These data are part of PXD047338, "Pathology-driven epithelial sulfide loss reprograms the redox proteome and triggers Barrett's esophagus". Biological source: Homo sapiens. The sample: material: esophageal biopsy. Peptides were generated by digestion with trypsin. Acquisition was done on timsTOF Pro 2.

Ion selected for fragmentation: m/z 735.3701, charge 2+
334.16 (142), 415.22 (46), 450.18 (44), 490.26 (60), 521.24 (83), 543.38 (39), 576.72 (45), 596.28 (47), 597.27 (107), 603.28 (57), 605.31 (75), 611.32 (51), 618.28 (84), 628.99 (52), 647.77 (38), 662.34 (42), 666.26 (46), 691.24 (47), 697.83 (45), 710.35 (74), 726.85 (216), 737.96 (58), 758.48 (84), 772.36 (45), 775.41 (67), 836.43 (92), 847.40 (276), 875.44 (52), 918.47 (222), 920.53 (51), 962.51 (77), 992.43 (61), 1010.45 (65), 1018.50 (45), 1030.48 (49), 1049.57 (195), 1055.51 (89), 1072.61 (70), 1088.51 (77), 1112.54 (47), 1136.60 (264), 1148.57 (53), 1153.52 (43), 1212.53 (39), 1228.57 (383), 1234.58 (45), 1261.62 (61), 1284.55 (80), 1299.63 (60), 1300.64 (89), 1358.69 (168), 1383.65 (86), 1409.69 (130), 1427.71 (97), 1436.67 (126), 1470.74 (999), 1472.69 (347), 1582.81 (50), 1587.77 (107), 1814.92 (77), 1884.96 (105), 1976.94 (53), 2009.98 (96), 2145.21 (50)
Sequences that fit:
1. GLM[Dioxidation]SSGM[Oxidation]SQLIGLK | 40%
Fragment ions:
| m/z | ion |
|---|---|
| 543.38 | y5 |
| 758.48 | y7 |
| 1049.57 | y10 |
| 1136.60 | y11 |
| 1299.63 | y12 |
| 1153.52 | b11 |
| 1072.61 | y11-64 |
| 726.85 | parent-17^2 |
| 1300.64 | y12 iso1 |